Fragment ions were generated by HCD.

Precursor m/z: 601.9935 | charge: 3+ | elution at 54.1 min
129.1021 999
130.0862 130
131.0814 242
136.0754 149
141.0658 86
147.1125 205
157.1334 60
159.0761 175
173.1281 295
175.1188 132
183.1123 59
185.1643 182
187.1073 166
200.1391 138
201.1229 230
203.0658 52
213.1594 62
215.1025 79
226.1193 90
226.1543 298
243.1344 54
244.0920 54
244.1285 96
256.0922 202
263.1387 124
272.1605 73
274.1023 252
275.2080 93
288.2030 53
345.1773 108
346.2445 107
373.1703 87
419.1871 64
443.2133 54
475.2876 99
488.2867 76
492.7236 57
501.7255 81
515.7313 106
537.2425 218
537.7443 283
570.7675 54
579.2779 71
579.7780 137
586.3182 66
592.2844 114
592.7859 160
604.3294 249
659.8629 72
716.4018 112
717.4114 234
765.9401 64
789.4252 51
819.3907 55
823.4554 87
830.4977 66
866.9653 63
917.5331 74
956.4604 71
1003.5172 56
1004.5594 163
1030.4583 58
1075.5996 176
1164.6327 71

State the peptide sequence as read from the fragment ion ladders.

Neutral mass 1802.959 Da (precursor m/z 601.9935, 3+).

y series, C-terminal residue first, counted from water plus a proton (19.018):
y1 147.1125: +128.0947 = K
y2 275.2080: +128.0955 = K
y3 346.2445: +71.0365 = A
y4 475.2876: +129.0431 = E
y5 604.3294: +129.0418 = E
y6 717.4114: +113.0820 = L/I
y7 830.4977: +113.0863 = L/I
y8 917.5331: +87.0354 = S
y9 1004.5594: +87.0263 = S
y10 1075.5996: +71.0402 = A
The gap from the last y ion to the whole peptide (MH+) is 728.37, which corresponds to an unresolved gap

We read the b series from the N-terminus, starting from a proton (1.007):
b2 159.0761: +158.0688 = a gap (could be A + S, or G + T, in either order)
b3 274.1023: +115.0262 = D
b4 373.1703: +99.0680 = V

The complement of y 1075.5996 lies 356.20 from b 373.1703: an unresolved gap

That gives [gap 158.0688]DV[gap 356.20]ASSLLEEAKK; these steps do not settle the rest. L is written for L/I.

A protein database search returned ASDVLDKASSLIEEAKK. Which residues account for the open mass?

Gap 158.0688 -> AS (158.069)
Gap 356.20 -> LDK (356.206)
Calculated mass 1802.963 Da; observed 1802.959 Da.

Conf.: high
Annotated peaks: 129.1021 y1-H2O; 274.1023 b3; 604.3294 y5; 131.0814 a2; 717.4114 y6; 147.1125 y1; 256.0922 b3-H2O; 1075.5996 y10; 159.0761 b2; 1004.5594 y9; 130.0862 y1-NH3; 716.4018 y13++; 345.1773 a4; 346.2445 y3; 475.2876 y4; 275.2080 y2; 373.1703 b4; 823.4554 y15++; 141.0658 b2-H2O; 917.5331 y8; 659.8629 y12++; 956.4604 b10-H2O; 830.4977 y7; 586.3182 y5-H2O; 765.9401 y14++; 866.9653 y16++; 443.2133 DVLD internal